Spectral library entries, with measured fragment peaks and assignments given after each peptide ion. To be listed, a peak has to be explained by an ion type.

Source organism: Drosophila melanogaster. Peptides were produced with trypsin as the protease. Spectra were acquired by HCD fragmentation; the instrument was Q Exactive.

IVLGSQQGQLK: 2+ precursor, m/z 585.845
101.071 (7) = imm(Q)
129.102 (30) = y1-H2O
130.086 (14) = y1-NH3
147.113 (27) = y1
185.165 (100) = a2
213.160 (66) = b2
258.144 (4) = internal-LGS
260.197 (8) = y2
386.206 (4) = y7-NH3^2
445.276 (17) = y4
470.764 (5) = y9-H2O^2
479.767 (4) = y9^2
556.312 (6) = y5-NH3
701.395 (5) = y6
788.427 (14) = y7
828.428 (5) = y8-NH3
845.448 (56) = y8
958.530 (61) = y9
Posterior probability: 99%